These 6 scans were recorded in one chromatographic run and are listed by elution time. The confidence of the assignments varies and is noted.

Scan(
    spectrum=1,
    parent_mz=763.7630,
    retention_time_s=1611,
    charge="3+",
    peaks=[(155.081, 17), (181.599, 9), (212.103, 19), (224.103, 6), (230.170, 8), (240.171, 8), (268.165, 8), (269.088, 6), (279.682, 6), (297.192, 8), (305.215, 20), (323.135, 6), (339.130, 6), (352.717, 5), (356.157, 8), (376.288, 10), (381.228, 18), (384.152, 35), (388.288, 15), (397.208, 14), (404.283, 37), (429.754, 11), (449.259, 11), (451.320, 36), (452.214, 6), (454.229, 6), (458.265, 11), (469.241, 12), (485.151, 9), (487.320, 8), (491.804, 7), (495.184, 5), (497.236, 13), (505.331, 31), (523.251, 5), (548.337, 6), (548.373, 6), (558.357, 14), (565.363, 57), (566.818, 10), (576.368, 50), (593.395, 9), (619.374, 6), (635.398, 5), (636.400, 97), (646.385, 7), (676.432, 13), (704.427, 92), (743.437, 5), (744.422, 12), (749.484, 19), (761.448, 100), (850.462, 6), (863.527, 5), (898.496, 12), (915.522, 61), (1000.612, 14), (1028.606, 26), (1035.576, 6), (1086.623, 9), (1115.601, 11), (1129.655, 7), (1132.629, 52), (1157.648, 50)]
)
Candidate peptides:
#1 (tmtpro)-VTAQGPGLEPS(fo)GNIANK(tmtpro) (probable)
Peak labels: 155.081 internal GP | 212.103 internal GPG | 268.165 internal PGL | 305.215 whole tag | 376.288 a1 | 384.152 internal PS(fo)GN | 397.208 internal PGLE | 404.283 b1 | 451.320 y1 | 487.320 b2-H2O | 497.236 internal PS(fo)GNI | 505.331 b2 | 548.337 y2-NH3 | 548.373 a3 | 558.357 b3-H2O | 565.363 y2 | 566.818 y8 2+ | 576.368 b3 | 619.374 y3-NH3 | 636.400 y3 | 676.432 a4 | 704.427 b4 | 743.437 b5-H2O | 744.422 b5-NH3 | 749.484 y4 | 761.448 b5 | 863.527 y5 | 898.496 b7-NH3 | 915.522 b7 | 1000.612 a8 | 1028.606 b8 | 1035.576 y7 | 1115.601 y8-NH3 | 1129.655 a9 | 1132.629 y8 | 1157.648 b9

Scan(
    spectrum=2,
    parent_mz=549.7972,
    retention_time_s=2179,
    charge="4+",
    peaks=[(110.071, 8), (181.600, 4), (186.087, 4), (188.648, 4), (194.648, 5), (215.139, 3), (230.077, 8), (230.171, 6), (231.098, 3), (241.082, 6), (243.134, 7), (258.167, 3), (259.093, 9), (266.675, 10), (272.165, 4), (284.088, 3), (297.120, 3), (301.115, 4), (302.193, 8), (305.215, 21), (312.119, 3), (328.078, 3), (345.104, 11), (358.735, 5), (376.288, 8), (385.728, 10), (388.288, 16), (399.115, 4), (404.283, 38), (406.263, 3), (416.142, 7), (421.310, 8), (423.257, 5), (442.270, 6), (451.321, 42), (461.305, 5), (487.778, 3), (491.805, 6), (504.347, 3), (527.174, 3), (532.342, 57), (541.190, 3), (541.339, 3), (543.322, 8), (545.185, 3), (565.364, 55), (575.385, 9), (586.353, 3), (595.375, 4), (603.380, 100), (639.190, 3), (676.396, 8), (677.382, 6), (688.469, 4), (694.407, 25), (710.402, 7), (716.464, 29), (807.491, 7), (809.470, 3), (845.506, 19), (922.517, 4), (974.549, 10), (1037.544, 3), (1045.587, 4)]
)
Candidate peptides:
#1 (tmtpro)-VQALEEANN(deam)DLENK(tmtpro) (probable)
#2 (tmtpro)-VQALEEAN(deam)NDLENK(tmtpro) (unlikely)
Too few site-determining ions to place the modification firmly.
Peak labels under the best match: 186.087 internal AN | 215.139 internal LE-CO | 230.077 internal NN(deam) | 231.098 internal EE-CO | 241.082 internal EE-H2O | 243.134 internal LE | 259.093 internal EE | 301.115 internal ANN(deam) | 305.215 whole tag | 345.104 internal NN(deam)D | 376.288 a1 | 404.283 b1 | 416.142 internal ANN(deam)D | 451.321 y1 | 504.347 a2 | 532.342 b2 | 565.364 y2 | 575.385 a3 | 586.353 b3-NH3 | 603.380 b3 | 676.396 y3-H2O | 677.382 y3-NH3 | 688.469 a4 | 694.407 y3 | 716.464 b4 | 807.491 y4 | 845.506 b5 | 922.517 y5 | 974.549 b6 | 1037.544 y6 | 1045.587 b7

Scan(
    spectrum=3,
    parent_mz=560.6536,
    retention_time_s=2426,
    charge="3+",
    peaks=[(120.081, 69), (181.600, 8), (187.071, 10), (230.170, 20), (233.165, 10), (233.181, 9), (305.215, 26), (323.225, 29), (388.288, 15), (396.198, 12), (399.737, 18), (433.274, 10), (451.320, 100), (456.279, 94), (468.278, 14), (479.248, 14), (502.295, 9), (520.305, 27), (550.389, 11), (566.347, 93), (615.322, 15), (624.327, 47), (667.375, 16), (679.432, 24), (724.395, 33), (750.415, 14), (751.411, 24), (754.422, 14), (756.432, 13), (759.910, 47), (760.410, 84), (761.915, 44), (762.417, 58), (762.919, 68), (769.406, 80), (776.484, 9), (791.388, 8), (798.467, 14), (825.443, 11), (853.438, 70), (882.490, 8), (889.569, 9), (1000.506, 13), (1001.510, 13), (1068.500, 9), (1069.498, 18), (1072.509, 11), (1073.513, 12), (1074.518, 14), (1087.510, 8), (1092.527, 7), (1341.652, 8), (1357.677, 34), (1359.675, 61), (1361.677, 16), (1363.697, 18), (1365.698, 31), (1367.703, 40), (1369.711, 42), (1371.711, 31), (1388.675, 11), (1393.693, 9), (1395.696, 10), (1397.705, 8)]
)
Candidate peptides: no peptide assigned

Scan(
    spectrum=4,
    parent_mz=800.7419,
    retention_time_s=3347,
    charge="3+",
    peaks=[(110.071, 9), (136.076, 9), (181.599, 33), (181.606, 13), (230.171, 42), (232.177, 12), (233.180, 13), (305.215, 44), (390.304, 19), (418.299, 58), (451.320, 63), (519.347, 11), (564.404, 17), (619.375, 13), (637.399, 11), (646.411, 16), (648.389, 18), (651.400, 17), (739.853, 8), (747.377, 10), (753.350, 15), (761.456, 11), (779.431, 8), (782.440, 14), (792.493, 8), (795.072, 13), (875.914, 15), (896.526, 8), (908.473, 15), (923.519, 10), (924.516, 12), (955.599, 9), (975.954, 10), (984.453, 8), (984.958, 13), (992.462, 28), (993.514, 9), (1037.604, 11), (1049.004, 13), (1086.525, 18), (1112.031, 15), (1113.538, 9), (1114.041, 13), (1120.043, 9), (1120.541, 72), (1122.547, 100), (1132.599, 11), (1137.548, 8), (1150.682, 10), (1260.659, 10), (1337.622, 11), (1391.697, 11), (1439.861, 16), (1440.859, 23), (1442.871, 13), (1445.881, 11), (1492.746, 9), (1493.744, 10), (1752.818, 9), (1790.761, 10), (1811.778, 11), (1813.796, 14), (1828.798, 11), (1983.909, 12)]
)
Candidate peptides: unassigned

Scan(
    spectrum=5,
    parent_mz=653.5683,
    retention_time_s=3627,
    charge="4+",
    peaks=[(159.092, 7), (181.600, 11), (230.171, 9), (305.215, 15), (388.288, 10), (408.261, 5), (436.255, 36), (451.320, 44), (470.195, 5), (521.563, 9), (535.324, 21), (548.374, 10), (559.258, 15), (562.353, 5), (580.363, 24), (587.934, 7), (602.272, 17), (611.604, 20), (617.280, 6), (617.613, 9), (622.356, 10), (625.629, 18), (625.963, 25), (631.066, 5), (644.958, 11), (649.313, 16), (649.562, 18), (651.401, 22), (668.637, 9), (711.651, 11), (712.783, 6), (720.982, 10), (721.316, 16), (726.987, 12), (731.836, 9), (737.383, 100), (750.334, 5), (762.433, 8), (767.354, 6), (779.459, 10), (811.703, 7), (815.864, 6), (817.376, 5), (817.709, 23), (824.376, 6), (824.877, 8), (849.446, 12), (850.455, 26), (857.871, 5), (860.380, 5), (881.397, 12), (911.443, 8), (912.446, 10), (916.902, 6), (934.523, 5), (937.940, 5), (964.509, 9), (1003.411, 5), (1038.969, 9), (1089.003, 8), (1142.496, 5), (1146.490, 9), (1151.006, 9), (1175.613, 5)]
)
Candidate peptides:
#1 (tmtpro)-MVSDINNAWGC(cam)LEQAEK(tmtpro) with a calcium ion in place of two protons (+37.947 Da); the site is not settled (probable)
Peak labels: 159.092 W immonium | 305.215 whole tag | 408.261 a1 | 436.255 b1 | 451.320 y1 | 535.324 b2 | 562.353 y2-H2O | 580.363 y2 | 622.356 b3 | 649.313 parent-NH3 4+ | 649.562 parent-NH3 4+ iso1 | 651.401 y3 | 731.836 y9 2+ | 737.383 b4 | 762.433 y4-NH3 | 767.354 y10 2+ | 779.459 y4 | 815.864 y11-NH3 2+ | 824.376 y11 2+ | 824.877 y11 2+ iso1 | 881.397 y12 2+ | 937.940 y13 2+ | 964.509 b6 | 1038.969 y15 2+

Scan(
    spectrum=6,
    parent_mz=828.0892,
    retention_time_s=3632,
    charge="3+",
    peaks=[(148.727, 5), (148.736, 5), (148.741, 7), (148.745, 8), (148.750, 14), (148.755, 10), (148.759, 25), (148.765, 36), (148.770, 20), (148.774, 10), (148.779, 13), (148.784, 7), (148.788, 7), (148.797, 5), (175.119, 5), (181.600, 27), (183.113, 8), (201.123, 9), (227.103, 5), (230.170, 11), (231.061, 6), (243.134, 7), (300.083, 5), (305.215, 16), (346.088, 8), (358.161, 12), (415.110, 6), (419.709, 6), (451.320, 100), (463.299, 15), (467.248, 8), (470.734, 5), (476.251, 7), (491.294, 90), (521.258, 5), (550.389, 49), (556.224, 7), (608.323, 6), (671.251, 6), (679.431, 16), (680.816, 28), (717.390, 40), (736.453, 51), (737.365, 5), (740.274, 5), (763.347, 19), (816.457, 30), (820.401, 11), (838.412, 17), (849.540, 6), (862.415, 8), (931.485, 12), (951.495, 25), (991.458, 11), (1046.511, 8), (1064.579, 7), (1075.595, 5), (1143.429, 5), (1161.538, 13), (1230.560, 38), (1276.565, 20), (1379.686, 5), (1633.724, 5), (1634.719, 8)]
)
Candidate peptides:
#1 (tmtpro)-WPEVDDDS(fo)IEDLGEVK(tmtpro) (probable)
Peak labels: 227.103 internal PE | 231.061 internal DD | 243.134 internal IE | 305.215 whole tag | 346.088 internal DDD | 358.161 internal S(fo)IE | 451.320 y1 | 463.299 a1 | 491.294 b1 | 550.389 y2 | 556.224 internal PEVDD | 671.251 internal PEVDDD | 679.431 y3 | 717.390 b3 | 736.453 y4 | 816.457 b4 | 849.540 y5 | 931.485 b5 | 1046.511 b6 | 1075.595 y7-H2O | 1161.538 b7 | 1276.565 b8 | 1633.724 b11 | 1634.719 b11 iso1

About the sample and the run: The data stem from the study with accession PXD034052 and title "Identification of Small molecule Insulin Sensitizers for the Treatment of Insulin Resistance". Sample: Mus musculus. Sample details: multiplex: pooled TMTpro-16plex channels of mixed experimental conditions. The digest was prepared with trypsin. Instrument: Orbitrap Eclipse (fragmentation by HCD).